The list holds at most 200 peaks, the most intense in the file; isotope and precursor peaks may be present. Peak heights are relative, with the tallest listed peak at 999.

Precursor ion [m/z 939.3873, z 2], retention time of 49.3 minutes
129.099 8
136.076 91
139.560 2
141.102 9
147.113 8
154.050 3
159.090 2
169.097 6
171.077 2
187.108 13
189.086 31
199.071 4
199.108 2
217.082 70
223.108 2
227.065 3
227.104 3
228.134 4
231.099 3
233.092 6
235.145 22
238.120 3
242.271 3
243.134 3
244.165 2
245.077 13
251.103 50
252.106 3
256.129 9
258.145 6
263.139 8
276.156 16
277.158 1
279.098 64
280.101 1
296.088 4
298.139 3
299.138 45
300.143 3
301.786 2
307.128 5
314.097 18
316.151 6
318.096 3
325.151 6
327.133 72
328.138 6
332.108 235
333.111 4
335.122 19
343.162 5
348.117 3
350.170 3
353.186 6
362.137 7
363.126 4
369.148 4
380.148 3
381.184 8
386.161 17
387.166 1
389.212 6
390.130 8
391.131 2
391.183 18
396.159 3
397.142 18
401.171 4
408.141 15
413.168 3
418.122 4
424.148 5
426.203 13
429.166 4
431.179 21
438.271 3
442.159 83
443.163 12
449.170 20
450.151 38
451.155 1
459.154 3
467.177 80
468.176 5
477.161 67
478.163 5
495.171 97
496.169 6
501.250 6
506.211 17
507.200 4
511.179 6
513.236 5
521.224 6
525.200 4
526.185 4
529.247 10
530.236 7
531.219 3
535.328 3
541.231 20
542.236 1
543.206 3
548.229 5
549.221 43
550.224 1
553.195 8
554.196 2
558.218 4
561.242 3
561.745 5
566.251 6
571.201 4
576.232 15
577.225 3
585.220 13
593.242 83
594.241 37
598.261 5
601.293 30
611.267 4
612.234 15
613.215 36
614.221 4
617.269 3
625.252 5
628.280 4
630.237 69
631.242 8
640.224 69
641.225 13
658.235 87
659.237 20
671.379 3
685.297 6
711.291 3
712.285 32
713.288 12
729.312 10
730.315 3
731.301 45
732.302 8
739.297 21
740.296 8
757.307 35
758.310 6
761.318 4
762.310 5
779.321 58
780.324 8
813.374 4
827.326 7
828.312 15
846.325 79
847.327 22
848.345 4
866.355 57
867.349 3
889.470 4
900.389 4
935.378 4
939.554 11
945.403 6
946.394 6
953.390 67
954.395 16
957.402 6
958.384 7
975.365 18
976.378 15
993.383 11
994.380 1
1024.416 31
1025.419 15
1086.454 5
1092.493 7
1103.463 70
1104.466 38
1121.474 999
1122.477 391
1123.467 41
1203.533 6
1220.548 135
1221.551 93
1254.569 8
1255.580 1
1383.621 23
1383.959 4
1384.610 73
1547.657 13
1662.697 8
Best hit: SEDYYVPASSWSDDEK
How sure: 99%
Alternatives: none close
Monoisotopic mass: 1876.7639 Da
Precursor mass error: -2.1 ppm
Bonds covered: 14 of 15
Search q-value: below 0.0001
From protein: S-adenosyl-L-methionine-dependent methyltransferase (SMACR_09155, A0A8S8ZG61)
Taxon: Sordaria macrospora
Precursor neutral mass: 1876.760 Da
Order not shown by the fragments: S1-E2
Assignments: 147.113 y1, 276.156 y2, 391.183 y3, 506.211 y4, 593.242 y5, 779.321 y6, 866.355 y7, 953.390 y8, 1024.416 y9, 1121.474 y10, 561.242 y10^2, 1220.548 y11, 1383.621 y12, 217.082 b2, 332.108 b3, 495.171 b4, 658.235 b5, 757.307 b6, 258.145 y2-H2O, 761.318 y6-H2O, 848.345 y7-H2O, 935.378 y8-H2O, 1103.463 y10-H2O, 199.071 b2-H2O, 314.097 b3-H2O, 477.161 b4-H2O, 640.224 b5-H2O, 739.297 b6-H2O, 189.086 a2, 467.177 a4, 630.237 a5, 729.312 a6, 141.102 internal PA-CO, 169.097 internal PA, 227.065 internal ED-H2O, 235.145 internal YV-CO, 238.120 internal PAS-H2O, 245.077 internal ED, 251.103 internal DY-CO, 256.129 internal PAS, 263.139 internal YV, 279.098 internal DY, 299.138 internal YY-CO, 318.096 internal SDD, 327.133 internal YY, 343.162 internal PASS, 390.130 internal EDY-H2O, 408.141 internal EDY, 426.203 internal YYV, 442.159 internal DYY, 541.231 internal DYYV, 571.201 internal EDYY, 136.076 imm(Y), 159.090 imm(W), 252.106 internal DY-CO M+1, 277.158 y2 M+1, 280.101 internal DY M+1, 300.143 internal YY-CO M+1, 328.138 internal YY M+1, 333.111 b3 M+1, 391.131 internal EDY-H2O M+1, 443.163 internal DYY M+1, 468.176 a4 M+1, 478.163 b4-H2O M+1, 496.169 b4 M+1, 542.236 internal DYYV M+1, 594.241 y5 M+1, 631.242 a5 M+1, 641.225 b5-H2O M+1, 659.237 b5 M+1, 730.315 a6 M+1, 740.296 b6-H2O M+1, 758.310 b6 M+1, 780.324 y6 M+1, 954.395 y8 M+1, 1025.419 y9 M+1, 1104.466 y10-H2O M+1, 1122.477 y10 M+1, 1221.551 y11 M+1

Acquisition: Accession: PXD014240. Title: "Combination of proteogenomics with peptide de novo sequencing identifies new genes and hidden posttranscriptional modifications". The origin of the sample is Sordaria macrospora. Conditions of this sample: strain: R19027 (wild type); genotype: wild type; genome: PRJNA391581; material: mycelium; time: 7 days; medium: BMM liquid medium; method: trypsin digestion, pH 8. Digest: trypsin.